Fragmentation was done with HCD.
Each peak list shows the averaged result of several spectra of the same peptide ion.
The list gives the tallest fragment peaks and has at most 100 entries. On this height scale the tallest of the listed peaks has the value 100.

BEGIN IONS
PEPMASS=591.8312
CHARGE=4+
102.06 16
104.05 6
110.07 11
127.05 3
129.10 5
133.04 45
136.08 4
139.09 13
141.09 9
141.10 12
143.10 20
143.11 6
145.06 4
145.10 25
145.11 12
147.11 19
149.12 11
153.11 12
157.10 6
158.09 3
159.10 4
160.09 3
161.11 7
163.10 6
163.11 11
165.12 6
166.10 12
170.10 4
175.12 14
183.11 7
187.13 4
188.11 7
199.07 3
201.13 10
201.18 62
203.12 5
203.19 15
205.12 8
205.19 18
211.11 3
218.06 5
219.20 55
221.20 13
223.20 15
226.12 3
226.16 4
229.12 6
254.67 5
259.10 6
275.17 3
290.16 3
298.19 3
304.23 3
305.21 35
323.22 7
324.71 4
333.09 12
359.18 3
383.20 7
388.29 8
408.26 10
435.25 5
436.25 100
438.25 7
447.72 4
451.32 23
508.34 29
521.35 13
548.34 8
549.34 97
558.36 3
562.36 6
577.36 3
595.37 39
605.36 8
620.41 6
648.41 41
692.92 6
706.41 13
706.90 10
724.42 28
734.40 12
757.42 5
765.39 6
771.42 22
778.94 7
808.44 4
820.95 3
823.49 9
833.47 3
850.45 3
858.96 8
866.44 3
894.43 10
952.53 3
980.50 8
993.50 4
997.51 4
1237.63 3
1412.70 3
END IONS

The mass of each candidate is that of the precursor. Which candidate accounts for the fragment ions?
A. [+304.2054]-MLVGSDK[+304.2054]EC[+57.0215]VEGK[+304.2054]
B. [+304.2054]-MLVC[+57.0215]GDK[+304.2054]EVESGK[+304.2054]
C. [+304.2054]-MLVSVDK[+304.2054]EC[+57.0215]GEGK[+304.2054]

B
Series b and y, matched ions: 8 for A, 20 for B and 8 for C.

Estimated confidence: 0.99
Explained peaks: 102.06 Imm-E, 104.05 Imm-M, 127.05 internal SG-H2O, 133.04 Imm-C(cam), 145.06 internal SG, 201.13 internal EV-CO, 211.11 internal EV-H2O, 218.06 internal C[+57.0215]G, 226.16 y1++, 229.12 internal EV, 254.67 y2++, 298.19 y3++, 305.21 intact tag, 333.09 internal C[+57.0215]GD, 408.26 a1, 436.25 b1, 451.32 y1, 508.34 y2, 521.35 a2, 548.34 internal DK[+304.2054], 549.34 b2, 562.36 internal K[+304.2054]E, 577.36 y3-H2O, 595.37 y3, 605.36 internal GDK[+304.2054], 620.41 a3, 648.41 b3, 692.92 y7++, 706.41 y4-H2O, 706.90 b7++, 724.42 y4, 734.40 internal GDK[+304.2054]E, 765.39 internal C[+57.0215]GDK[+304.2054], 771.42 b8++, 778.94 y9++, 808.44 b4, 820.95 b9++, 823.49 y5, 850.45 y10-NH3++, 858.96 y10++, 952.53 y6, 980.50 b6